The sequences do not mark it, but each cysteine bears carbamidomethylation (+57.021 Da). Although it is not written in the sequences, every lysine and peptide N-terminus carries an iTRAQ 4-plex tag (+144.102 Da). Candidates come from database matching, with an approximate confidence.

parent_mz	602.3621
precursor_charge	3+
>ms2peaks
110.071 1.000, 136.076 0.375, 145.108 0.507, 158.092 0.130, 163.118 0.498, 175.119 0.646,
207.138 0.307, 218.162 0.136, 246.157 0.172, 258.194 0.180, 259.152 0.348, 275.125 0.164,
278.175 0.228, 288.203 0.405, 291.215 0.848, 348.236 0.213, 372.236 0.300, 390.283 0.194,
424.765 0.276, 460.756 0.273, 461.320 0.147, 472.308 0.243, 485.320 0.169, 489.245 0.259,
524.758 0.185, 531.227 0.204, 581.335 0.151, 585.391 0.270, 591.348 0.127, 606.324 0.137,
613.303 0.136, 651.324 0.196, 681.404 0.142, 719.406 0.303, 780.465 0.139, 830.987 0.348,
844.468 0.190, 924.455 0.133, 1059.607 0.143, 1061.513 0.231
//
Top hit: TLVRPHIYGYAVK - very high
Mods: only the fixed ones
Formula: C80[13C]6H137N21[15N]2O19
Precursor mass error: +2.3 ppm
Intensity explained: 38%
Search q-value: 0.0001
Observed mass: 1804.064 Da
Termini: one end was not made by the enzyme
Peak assignments: 110.071 -> imm. H | 136.076 -> imm. Y | 145.108 -> intact tag | 218.162 -> a1 | 246.157 -> b1 | 291.215 -> y1 | 390.283 -> y2 | 424.765 -> b6 2+ | 461.320 -> y3 | 591.348 -> b9 2+ | 681.404 -> y5 | 780.465 -> y12 2+ | 844.468 -> y6

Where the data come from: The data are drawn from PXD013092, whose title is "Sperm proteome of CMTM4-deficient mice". The origin of the sample is Mus musculus. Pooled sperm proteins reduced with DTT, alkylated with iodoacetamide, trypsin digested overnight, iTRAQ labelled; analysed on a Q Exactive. Experimental condition: material: sperm; itraq mix: Cmtm4 knockout and wild type. Proteins were digested with trypsin. Spectrometer: Q Exactive.